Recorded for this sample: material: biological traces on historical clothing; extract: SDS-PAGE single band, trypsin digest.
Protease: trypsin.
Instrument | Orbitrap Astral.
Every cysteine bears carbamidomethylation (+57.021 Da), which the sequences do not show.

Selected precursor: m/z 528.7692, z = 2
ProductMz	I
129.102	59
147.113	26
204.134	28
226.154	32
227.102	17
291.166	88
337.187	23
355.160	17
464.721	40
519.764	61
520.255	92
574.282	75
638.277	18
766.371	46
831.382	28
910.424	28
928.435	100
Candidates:
#1 KPEQPADSGK (almost certain, 99%)
Molecular formula: C44H73N13O17; Calculated mass: 1055.5247 Da; Error: -0.8 ppm; Matched intensity: 100%; Bonds covered: 6 of 9; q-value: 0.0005; Measured neutral mass: 1055.524 Da; Order taken from the database: E3-Q4, P5-D7
Fragment ions:
147.113: y1
204.134: y2
291.166: y3
574.282: y6
831.382: y8
928.435: y9
464.721: y9++
226.154: b2
766.371: b7
910.424: b9
129.102: y1-H2O
337.187: b3-H2O
519.764: p-H2O++
520.255: p-NH3++
227.102: int PE
355.160: int PEQ
638.277: int PEQPAD